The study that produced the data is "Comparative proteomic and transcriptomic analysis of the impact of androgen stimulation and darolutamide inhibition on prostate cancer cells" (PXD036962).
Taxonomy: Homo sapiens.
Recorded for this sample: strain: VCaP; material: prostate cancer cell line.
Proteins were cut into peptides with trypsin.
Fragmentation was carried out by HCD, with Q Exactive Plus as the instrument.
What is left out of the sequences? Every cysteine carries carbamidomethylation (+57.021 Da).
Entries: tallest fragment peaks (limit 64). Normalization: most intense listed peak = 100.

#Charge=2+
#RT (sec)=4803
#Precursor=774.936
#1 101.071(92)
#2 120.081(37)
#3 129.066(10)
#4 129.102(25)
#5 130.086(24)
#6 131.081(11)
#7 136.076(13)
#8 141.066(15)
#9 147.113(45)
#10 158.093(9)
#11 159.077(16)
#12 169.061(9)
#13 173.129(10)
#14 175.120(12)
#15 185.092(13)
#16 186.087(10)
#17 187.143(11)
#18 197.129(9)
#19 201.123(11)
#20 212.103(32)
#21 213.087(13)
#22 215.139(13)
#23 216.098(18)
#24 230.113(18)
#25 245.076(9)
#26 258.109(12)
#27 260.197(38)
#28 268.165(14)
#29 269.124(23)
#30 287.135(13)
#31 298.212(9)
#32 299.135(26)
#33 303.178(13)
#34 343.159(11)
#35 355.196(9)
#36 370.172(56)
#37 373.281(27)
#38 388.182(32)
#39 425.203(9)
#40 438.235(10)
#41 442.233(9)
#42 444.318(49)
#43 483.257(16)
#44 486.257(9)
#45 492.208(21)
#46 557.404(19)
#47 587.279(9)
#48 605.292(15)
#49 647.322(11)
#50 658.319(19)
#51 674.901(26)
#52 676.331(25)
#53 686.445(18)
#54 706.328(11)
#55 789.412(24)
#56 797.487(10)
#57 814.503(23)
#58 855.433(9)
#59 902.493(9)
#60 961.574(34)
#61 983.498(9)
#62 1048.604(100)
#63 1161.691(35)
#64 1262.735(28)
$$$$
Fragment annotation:
- 147.113: y1 +K
- 260.197: y2 +L
- 373.281: y3 +L
- 444.318: y4 +A
- 557.404: y5 +I
- 686.445: y6 +E
- 814.503: y7 +Q
- 961.574: y8 +F
- 1048.604: y9 +S
- 1161.691: y10 +L
- 1262.735: y11 +T
- 159.077: b2 +AS
- 287.135: b3 +Q
- 388.182: b4 +T
- 129.102: y1-H2O
- 130.086: y1-NH3
- 141.066: b2-H2O
- 269.124: b3-H2O
- 370.172: b4-H2O
- 483.257: b5-H2O
- 131.081: a2
- 173.129: internal LS-CO
- 187.143: internal TL-CO
- 197.129: internal TL-H2O
- 201.123: internal LS
- 212.103: internal QT-H2O
- 215.139: internal TL
- 216.098: internal SQ
- 230.113: internal QT
- 258.109: internal QE
- 298.212: internal IAL
- 442.233: internal QEIA
- 492.208: internal SFQE
- 101.071: imm(Q)
- 120.081: imm(F)
Proposed peptide: ASQTLSFQEIALLK
Conf.: 0.99
Other possibilities: none close
Explained intensity: 72%; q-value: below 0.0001; Species: Homo sapiens; Stretches of unproven order: A1-S2